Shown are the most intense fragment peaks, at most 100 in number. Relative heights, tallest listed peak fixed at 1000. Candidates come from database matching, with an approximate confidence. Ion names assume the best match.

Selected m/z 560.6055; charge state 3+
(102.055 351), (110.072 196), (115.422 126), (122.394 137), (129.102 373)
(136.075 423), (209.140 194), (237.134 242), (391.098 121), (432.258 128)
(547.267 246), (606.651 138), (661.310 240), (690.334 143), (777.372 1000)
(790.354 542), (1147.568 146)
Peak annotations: 432.258 [y3 +EKR], 690.334 [y5 +EE], 777.372 [y6 +S], 237.134 [b2 +HV], 547.267 [b4 +YF], 661.310 [b5 +N], 790.354 [b6 +E], 209.140 [a2], 102.055 [immonium E], 110.072 [immonium H], 136.075 [immonium Y]
Suggested sequence: HVYFNELSEEEKR (near certain)
Modifications: none
Matched intensity: 78%
Bonds covered: 7 of 12
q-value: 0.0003
Protein match: FAD/NAD(P)-binding oxidoreductase (CPZ25_007855, A0A4P9C7A4)
Location: 386-398
Species: Eubacterium maltosivorans
Precursor neutral mass: 1678.795 Da
Residues the ladder does not order: H1-V2, Y3-F4, E11-R13

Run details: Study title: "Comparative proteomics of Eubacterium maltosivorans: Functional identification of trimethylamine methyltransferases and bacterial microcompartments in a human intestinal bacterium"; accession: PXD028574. Organism(s): Eubacterium maltosivorans. Digestion of the proteins employed trypsin. Spectra were recorded on Orbitrap Exploris 480 using HCD fragmentation.